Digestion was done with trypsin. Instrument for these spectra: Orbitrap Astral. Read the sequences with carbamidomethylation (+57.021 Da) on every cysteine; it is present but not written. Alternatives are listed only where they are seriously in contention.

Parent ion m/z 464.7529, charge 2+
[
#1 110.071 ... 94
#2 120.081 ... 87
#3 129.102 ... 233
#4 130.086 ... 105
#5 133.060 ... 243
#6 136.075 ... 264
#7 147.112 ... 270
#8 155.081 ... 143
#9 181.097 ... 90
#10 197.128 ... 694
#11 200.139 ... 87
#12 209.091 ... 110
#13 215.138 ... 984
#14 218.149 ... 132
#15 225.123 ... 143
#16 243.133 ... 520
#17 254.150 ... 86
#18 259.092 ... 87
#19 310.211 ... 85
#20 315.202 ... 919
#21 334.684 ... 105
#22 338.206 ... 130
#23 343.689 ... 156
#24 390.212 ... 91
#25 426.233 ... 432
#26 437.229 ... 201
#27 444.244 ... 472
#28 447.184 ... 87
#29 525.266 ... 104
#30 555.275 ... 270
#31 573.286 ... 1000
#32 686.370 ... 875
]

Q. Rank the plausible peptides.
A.
- ELLEEPAK, 99%

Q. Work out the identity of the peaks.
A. y1-H2O+ = 129.10; y1-NH3+ = 130.09; y1+ = 147.11; y2-H2O+ = 200.14; a2+ = 215.14; y2+ = 218.15; b2-H2O+ = 225.12; b2+ = 243.13; internal EE = 259.09; y3+ = 315.20; y6-H2O++ = 334.68; b3-H2O+ = 338.21; y6++ = 343.69; y4-H2O+ = 426.23; y4+ = 444.24; y5-H2O+ = 555.28; y5+ = 573.29; y6+ = 686.37

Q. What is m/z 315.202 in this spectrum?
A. Ion y3+ is the peak at m/z 315.202: the last 3 residues (PAK), charge 1+.